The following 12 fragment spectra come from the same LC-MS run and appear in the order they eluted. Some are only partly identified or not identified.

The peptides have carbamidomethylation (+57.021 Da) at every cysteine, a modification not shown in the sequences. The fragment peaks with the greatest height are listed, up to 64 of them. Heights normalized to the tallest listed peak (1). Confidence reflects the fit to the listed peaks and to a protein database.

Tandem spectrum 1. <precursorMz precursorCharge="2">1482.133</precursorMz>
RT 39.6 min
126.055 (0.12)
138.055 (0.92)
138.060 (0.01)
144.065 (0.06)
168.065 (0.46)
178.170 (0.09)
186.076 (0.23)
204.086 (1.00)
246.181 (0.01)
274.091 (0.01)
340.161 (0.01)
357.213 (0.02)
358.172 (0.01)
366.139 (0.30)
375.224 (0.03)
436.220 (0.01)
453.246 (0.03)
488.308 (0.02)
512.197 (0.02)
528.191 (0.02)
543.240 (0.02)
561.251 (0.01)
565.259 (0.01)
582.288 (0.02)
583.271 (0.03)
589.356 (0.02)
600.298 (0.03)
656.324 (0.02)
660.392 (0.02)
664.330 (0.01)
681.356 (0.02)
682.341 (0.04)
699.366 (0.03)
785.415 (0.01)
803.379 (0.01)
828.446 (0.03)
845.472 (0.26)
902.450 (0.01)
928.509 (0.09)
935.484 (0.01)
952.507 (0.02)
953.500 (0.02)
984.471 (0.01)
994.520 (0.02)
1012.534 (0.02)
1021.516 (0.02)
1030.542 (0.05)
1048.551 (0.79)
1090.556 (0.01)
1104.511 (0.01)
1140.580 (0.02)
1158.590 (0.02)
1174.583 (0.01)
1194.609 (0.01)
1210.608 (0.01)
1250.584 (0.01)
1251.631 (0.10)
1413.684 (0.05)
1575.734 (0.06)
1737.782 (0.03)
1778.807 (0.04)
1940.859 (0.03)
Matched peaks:
246.181	y2
375.224	y3
488.308	y4
589.356	y5
660.392	y6
358.172	b4
600.298	b6
699.366	b7
357.213	y3-H2O
340.161	b4-H2O
453.246	b5-H2O
582.288	b6-H2O
583.271	b6-NH3
681.356	b7-H2O
682.341	b7-NH3
138.055	HexNAc fragment oxonium
144.065	HexNAc fragment oxonium
168.065	HexNAc-2H2O oxonium
186.076	HexNAc-H2O oxonium
204.086	HexNAc oxonium
366.139	HexHexNAc oxonium
512.197	HexHexNAcFuc oxonium
528.191	Hex2HexNAc oxonium
845.472	Y0
1048.551	Y1
1194.609	Y1+Fuc
1251.631	Y2
1413.684	Y3
1575.734	Y4
1737.782	Y5
Match: ANATIEVK, glycosylated (about 2118 Da of glycan, composition uncertain) - good

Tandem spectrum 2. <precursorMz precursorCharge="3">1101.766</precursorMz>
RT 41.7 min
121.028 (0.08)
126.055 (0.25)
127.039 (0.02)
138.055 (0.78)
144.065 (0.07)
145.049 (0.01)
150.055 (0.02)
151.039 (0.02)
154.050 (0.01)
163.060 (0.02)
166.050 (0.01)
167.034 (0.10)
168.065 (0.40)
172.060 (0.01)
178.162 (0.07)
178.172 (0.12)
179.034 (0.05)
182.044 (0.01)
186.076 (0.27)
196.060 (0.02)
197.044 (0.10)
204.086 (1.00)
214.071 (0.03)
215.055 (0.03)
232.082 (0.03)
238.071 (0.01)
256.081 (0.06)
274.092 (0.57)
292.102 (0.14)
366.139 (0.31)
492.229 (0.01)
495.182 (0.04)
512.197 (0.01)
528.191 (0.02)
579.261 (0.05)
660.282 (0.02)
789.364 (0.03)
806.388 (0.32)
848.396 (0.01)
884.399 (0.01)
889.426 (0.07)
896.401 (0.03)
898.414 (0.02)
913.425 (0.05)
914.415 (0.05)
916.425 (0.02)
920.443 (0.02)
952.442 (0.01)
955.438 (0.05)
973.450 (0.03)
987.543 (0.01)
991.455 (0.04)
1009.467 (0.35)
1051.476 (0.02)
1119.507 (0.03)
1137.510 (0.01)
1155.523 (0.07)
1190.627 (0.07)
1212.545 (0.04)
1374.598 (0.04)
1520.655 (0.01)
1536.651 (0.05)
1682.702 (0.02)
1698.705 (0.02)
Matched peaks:
492.229	y4
579.261	y5
660.282	b6
138.055	HexNAc fragment oxonium
144.065	HexNAc fragment oxonium
168.065	HexNAc-2H2O oxonium
186.076	HexNAc-H2O oxonium
204.086	HexNAc oxonium
274.092	NeuAc-H2O oxonium
292.102	NeuAc oxonium
366.139	HexHexNAc oxonium
512.197	HexHexNAcFuc oxonium
528.191	Hex2HexNAc oxonium
806.388	Y0
1009.467	Y1
1155.523	Y1+Fuc
1212.545	Y2
1374.598	Y3
1536.651	Y4
1698.705	Y5
Match: NISSEEK carrying about 2497 Da of N-glycan of unsettled composition - good

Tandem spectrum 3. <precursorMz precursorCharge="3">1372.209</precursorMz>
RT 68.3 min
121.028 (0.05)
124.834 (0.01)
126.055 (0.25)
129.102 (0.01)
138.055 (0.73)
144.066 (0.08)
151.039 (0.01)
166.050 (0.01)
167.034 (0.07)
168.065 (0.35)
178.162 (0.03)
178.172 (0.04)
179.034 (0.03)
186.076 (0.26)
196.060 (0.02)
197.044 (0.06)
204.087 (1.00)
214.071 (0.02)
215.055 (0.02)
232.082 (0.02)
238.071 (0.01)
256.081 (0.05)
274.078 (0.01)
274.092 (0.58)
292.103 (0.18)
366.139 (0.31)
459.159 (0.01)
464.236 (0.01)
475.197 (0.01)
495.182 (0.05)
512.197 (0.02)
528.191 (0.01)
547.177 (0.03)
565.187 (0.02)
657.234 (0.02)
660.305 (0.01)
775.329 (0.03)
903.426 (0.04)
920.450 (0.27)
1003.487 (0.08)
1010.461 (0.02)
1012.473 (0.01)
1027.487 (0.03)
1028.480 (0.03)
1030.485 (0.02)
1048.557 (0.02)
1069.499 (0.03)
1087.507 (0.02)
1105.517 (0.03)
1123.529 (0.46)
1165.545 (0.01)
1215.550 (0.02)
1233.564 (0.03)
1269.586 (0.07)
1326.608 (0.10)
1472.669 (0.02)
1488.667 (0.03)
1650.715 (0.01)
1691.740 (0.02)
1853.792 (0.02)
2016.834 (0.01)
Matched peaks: no assignments
Match: none found

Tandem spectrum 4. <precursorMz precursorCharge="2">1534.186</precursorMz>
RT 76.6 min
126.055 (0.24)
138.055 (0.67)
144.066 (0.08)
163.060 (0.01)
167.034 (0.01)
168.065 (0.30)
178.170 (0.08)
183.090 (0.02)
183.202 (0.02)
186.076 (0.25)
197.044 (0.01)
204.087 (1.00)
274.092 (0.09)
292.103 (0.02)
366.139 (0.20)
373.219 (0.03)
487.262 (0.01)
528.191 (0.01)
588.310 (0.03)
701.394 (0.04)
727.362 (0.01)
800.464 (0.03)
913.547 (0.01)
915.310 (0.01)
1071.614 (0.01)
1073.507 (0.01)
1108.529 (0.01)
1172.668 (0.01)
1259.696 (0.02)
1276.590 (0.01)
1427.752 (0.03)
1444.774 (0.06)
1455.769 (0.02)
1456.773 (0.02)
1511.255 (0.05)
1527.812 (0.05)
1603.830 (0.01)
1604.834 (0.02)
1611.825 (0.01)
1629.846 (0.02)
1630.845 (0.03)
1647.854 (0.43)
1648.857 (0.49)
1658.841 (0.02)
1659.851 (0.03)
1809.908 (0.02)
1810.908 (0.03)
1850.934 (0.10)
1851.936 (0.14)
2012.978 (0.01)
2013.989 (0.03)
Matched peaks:
373.219	y3
487.262	y4
588.310	y5
701.394	y6
800.464	y7
913.547	y8
1071.614	y10
1172.668	y11
1259.696	y12
727.362	b8-NH3
138.055	HexNAc fragment oxonium
144.066	HexNAc fragment oxonium
168.065	HexNAc-2H2O oxonium
186.076	HexNAc-H2O oxonium
204.087	HexNAc oxonium
366.139	HexHexNAc oxonium
528.191	Hex2HexNAc oxonium
1444.774	Y0
1647.854	Y1
1850.934	Y2
2012.978	Y3
1648.857	Y1 M+1
1851.936	Y2 M+1
2013.989	Y3 M+1
Match: ANSTGTLVITNPTR carrying about 1623 Da of N-glycan of unsettled composition - good

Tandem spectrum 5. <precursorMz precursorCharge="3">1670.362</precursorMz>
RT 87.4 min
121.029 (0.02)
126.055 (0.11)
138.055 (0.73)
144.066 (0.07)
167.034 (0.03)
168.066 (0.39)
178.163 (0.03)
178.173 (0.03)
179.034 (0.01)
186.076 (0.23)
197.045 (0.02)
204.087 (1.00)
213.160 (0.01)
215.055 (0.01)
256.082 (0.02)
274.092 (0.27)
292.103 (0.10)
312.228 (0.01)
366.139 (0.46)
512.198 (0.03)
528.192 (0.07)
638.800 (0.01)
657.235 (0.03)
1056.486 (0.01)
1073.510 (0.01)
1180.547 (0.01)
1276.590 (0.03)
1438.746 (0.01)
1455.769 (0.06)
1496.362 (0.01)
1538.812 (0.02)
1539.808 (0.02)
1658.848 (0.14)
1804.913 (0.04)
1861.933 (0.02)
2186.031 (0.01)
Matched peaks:
1073.510	y10
213.160	b2
312.228	b3
1056.486	y10-NH3
138.055	HexNAc fragment oxonium
144.066	HexNAc fragment oxonium
168.066	HexNAc-2H2O oxonium
186.076	HexNAc-H2O oxonium
204.087	HexNAc oxonium
274.092	NeuAc-H2O oxonium
292.103	NeuAc oxonium
366.139	HexHexNAc oxonium
512.198	HexHexNAcFuc oxonium
528.192	Hex2HexNAc oxonium
657.235	HexHexNAcNeuAc oxonium
1455.769	Y0
1658.848	Y1
1804.913	Y1+Fuc
1861.933	Y2
2186.031	Y4
Match: VLVAPPSEEANTTK with an N-glycan of about 3551 Da, composition not settled, taking the precursor as the M+2 isotope peak - good

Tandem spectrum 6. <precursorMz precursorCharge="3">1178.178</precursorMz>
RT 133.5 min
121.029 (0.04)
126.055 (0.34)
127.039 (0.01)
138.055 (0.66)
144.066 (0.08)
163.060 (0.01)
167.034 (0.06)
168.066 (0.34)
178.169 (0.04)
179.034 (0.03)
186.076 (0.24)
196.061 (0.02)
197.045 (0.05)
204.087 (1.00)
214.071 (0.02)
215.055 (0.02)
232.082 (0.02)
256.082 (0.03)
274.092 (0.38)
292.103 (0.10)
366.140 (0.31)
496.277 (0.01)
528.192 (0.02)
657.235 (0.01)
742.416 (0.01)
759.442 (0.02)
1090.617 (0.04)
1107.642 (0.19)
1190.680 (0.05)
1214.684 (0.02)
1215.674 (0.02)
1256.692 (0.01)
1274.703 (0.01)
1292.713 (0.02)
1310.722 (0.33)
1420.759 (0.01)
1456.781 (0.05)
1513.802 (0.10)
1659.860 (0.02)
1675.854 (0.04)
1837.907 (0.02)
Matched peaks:
496.277	y4
759.442	b7
742.416	b7-NH3
138.055	HexNAc fragment oxonium
144.066	HexNAc fragment oxonium
168.066	HexNAc-2H2O oxonium
186.076	HexNAc-H2O oxonium
204.087	HexNAc oxonium
274.092	NeuAc-H2O oxonium
292.103	NeuAc oxonium
366.140	HexHexNAc oxonium
528.192	Hex2HexNAc oxonium
657.235	HexHexNAcNeuAc oxonium
1107.642	Y0
1310.722	Y1
1456.781	Y1+Fuc
1513.802	Y2
1659.860	Y2+Fuc
1675.854	Y3
1837.907	Y4
Match: VLTLAN(HexNAc5Hex6Fuc1NeuAc1)FTTK - good
Modified residues: an N-glycan of composition HexNAc5Hex6Fuc1NeuAc1 on N6 | Share of listed intensity explained: 82% | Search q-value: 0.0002

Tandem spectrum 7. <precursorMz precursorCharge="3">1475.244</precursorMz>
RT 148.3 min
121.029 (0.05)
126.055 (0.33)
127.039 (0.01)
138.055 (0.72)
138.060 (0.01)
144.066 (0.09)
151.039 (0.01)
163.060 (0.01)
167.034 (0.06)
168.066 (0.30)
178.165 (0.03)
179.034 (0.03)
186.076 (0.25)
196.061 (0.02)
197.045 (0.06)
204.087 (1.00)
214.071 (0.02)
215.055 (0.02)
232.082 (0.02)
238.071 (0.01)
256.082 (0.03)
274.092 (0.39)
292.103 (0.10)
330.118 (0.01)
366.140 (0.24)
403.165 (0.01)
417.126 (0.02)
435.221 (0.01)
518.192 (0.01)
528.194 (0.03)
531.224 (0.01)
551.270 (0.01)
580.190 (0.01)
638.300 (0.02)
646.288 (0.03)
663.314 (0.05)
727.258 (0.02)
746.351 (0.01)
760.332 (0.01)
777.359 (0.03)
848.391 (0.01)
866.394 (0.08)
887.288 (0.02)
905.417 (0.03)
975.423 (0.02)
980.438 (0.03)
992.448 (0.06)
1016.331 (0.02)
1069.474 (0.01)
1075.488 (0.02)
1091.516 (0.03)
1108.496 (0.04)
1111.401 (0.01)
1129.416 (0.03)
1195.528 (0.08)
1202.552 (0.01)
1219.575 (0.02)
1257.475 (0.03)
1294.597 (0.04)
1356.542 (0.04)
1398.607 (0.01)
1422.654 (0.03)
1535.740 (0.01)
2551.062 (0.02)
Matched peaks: no assignments
Match: none found

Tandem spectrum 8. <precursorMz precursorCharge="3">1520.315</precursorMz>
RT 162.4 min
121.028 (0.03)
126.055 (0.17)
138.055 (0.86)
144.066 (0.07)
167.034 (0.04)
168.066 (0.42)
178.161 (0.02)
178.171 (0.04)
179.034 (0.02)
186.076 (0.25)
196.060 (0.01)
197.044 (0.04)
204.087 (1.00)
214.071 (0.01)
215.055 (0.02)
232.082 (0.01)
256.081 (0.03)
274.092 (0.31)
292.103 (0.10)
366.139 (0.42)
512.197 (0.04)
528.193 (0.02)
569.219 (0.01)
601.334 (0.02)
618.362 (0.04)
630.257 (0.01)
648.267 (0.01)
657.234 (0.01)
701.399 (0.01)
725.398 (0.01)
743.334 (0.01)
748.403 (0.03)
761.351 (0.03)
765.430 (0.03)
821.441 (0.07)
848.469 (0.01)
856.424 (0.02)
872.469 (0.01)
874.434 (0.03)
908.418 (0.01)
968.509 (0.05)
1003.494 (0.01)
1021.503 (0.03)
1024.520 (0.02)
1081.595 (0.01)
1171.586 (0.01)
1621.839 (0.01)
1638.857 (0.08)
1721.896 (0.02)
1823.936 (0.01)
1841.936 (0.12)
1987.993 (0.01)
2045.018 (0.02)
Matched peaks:
618.362	y5
765.430	y6
648.267	b6
761.351	b7
874.434	b8
1021.503	b9
601.334	y5-NH3
748.403	y6-NH3
630.257	b6-H2O
743.334	b7-H2O
856.424	b8-H2O
1003.494	b9-H2O
138.055	HexNAc fragment oxonium
144.066	HexNAc fragment oxonium
168.066	HexNAc-2H2O oxonium
186.076	HexNAc-H2O oxonium
204.087	HexNAc oxonium
274.092	NeuAc-H2O oxonium
292.103	NeuAc oxonium
366.139	HexHexNAc oxonium
512.197	HexHexNAcFuc oxonium
528.193	Hex2HexNAc oxonium
657.234	HexHexNAcNeuAc oxonium
1638.857	Y0
1841.936	Y1
1987.993	Y1+Fuc
2045.018	Y2
Match: MTQESALIFPFLN(HexNAc6Hex6Fuc1NeuAc2)K with an M+1 precursor - good
Modified residues: an N-glycan of composition HexNAc6Hex6Fuc1NeuAc2 on N13 | Share of listed intensity explained: 85% | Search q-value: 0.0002

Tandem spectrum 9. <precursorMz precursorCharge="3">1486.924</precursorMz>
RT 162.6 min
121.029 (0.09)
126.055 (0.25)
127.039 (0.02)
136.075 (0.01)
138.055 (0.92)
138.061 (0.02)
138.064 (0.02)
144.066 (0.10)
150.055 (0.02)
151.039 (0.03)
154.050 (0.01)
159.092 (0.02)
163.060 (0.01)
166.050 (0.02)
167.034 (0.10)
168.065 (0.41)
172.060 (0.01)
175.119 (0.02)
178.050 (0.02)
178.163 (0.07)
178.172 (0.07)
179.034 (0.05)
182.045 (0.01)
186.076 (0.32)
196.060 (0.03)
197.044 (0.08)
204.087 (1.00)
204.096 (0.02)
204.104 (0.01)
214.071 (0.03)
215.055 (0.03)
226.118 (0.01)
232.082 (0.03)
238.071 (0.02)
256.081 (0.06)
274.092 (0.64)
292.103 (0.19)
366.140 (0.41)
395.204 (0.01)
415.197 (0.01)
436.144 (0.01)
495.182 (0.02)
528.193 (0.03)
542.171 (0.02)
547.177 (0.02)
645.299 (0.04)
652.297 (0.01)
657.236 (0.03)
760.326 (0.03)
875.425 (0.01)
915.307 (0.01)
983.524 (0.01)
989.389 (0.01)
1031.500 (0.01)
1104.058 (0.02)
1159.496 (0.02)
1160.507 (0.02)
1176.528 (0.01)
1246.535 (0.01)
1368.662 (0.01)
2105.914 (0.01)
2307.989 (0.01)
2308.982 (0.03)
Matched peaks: no assignments
Match: unassigned

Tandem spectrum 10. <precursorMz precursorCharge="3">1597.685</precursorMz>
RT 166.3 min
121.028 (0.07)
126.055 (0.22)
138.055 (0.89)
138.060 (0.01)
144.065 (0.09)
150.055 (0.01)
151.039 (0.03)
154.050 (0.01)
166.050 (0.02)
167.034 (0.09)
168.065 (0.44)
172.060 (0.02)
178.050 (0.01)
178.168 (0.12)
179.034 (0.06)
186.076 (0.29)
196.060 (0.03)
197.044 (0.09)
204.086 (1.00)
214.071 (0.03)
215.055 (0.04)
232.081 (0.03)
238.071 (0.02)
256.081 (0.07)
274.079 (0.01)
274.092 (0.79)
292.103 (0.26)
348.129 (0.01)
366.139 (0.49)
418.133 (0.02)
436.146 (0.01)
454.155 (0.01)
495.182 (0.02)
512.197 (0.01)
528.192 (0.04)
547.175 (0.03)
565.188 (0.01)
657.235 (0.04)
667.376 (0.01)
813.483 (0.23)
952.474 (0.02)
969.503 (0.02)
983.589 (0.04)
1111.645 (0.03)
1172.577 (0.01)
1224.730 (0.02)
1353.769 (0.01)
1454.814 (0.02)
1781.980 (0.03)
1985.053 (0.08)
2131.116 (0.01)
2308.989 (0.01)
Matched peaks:
813.483	y9
983.589	y11
1111.645	y12
1224.730	y13
1353.769	y14
1454.814	y15
969.503	b9
952.474	b9-NH3
138.055	HexNAc fragment oxonium
144.065	HexNAc fragment oxonium
168.065	HexNAc-2H2O oxonium
186.076	HexNAc-H2O oxonium
204.086	HexNAc oxonium
274.092	NeuAc-H2O oxonium
292.103	NeuAc oxonium
366.139	HexHexNAc oxonium
512.197	HexHexNAcFuc oxonium
528.192	Hex2HexNAc oxonium
657.235	HexHexNAcNeuAc oxonium
1781.980	Y0
1985.053	Y1
2131.116	Y1+Fuc
Match: NN(HexNAc5Hex6Fuc1NeuAc3)VTEIQGIPGAASGLIK with an M+2 precursor - good
Modified residues: an N-glycan of composition HexNAc5Hex6Fuc1NeuAc3 on N2 | Share of listed intensity explained: 81% | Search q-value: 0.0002

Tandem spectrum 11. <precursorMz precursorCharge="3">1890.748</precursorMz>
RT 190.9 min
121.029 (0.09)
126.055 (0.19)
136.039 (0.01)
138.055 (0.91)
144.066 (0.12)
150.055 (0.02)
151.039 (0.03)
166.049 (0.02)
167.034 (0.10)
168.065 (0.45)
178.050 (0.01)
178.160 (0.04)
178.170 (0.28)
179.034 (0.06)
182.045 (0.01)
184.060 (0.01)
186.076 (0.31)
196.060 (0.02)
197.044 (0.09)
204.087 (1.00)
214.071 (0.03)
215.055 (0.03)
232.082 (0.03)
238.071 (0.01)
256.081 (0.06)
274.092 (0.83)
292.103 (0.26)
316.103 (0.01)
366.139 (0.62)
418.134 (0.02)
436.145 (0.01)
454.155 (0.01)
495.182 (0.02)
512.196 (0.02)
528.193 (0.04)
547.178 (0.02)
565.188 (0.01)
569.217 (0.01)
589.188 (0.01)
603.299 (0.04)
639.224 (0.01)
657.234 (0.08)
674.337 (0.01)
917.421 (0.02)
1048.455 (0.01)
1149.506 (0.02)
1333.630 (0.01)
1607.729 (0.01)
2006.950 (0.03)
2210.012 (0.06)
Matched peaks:
603.299	y5
674.337	y6
917.421	y8
1048.455	y9
1149.506	y10
1333.630	b12
138.055	HexNAc fragment oxonium
144.066	HexNAc fragment oxonium
168.065	HexNAc-2H2O oxonium
186.076	HexNAc-H2O oxonium
204.087	HexNAc oxonium
274.092	NeuAc-H2O oxonium
292.103	NeuAc oxonium
366.139	HexHexNAc oxonium
512.196	HexHexNAcFuc oxonium
528.193	Hex2HexNAc oxonium
657.234	HexHexNAcNeuAc oxonium
2006.950	Y0
2210.012	Y1
Match: AVISMLN(HexNAc6Hex7Fuc1NeuAc4)ETMNEAPEETK - good
Modified residues: an N-glycan of composition HexNAc6Hex7Fuc1NeuAc4 on N7 | Share of listed intensity explained: 78% | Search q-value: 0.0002

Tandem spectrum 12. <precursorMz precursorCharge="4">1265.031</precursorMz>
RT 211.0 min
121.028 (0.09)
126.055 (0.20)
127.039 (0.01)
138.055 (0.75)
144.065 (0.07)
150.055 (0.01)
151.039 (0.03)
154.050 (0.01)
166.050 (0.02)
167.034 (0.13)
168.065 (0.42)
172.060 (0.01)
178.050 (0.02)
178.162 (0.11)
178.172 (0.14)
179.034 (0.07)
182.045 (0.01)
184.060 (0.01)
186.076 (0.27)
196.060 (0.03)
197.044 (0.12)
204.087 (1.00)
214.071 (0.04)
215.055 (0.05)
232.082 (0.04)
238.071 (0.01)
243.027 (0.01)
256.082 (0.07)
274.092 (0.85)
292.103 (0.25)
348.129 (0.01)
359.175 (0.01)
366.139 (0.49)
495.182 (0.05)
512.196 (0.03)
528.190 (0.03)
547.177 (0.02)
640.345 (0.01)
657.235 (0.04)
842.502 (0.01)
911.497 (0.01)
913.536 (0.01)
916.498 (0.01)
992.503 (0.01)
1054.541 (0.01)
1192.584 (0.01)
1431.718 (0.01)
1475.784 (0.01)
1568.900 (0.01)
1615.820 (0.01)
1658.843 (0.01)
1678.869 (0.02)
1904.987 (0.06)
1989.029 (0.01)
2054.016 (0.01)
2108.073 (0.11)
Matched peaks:
1475.784	y12
359.175	b3
640.345	b6
916.498	b8
138.055	HexNAc fragment oxonium
144.065	HexNAc fragment oxonium
168.065	HexNAc-2H2O oxonium
186.076	HexNAc-H2O oxonium
204.087	HexNAc oxonium
274.092	NeuAc-H2O oxonium
292.103	NeuAc oxonium
366.139	HexHexNAc oxonium
528.190	Hex2HexNAc oxonium
657.235	HexHexNAcNeuAc oxonium
1054.541	Y1 2+
1904.987	Y0
2108.073	Y1
Match: LMNAPLYLAEWQNITK plus an N-glycan near 3152 Da; its composition is open - good

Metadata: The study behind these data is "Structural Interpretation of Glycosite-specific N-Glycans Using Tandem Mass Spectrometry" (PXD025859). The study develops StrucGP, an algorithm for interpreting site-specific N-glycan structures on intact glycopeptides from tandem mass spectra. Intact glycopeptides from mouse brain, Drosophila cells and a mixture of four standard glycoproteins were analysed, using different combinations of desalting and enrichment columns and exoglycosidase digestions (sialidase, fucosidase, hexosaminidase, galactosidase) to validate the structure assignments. Recorded for this sample: organism: Mus musculus; material: brain; treatment: untreated; extract: C18 desalting, MAX then HILIC glycopeptide enrichment. The peptides come from proteins digested with trypsin. Mass spectrometer Orbitrap Fusion Lumos, fragmentation HCD.